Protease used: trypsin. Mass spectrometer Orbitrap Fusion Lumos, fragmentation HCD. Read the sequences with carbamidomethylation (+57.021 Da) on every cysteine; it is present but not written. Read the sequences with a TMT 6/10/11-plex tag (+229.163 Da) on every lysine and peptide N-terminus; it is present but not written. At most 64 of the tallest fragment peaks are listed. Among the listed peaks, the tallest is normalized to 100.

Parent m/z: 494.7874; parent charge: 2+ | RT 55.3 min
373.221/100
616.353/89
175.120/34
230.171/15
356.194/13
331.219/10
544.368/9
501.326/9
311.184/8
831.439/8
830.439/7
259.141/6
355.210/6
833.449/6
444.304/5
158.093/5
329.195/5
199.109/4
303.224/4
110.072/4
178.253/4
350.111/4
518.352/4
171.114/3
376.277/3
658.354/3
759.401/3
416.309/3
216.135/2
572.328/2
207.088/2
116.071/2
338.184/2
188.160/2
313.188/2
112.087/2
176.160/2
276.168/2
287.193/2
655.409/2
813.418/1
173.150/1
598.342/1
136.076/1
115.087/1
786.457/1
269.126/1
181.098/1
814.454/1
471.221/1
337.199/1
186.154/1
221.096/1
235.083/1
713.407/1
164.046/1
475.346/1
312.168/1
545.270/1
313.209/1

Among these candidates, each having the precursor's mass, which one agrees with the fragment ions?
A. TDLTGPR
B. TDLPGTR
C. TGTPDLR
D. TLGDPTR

Which one? D, TLGDPTR. Ion matches (b and y): 5 for A, 6 for B, 4 for C and 11 for D.

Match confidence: 0.99
Labelled peaks: immonium R-NH3 = 112.087, y1-NH3 = 158.093, internal LG = 171.114, y1 = 175.120, internal PT-H2O = 181.098, internal PT = 199.109, tag ion = 230.171, y2-NH3 = 259.141, y2 = 276.168, a1 = 303.224, b1 = 331.219, y3-H2O = 355.210, y3-NH3 = 356.194, y3 = 373.221, a2 = 416.309, b2 = 444.304, y4-NH3 = 471.221, b3 = 501.326, y5 = 545.270, b4-H2O = 598.342, b4 = 616.353, y6 = 658.354, b5 = 713.407, a6 = 786.457, b6 = 814.454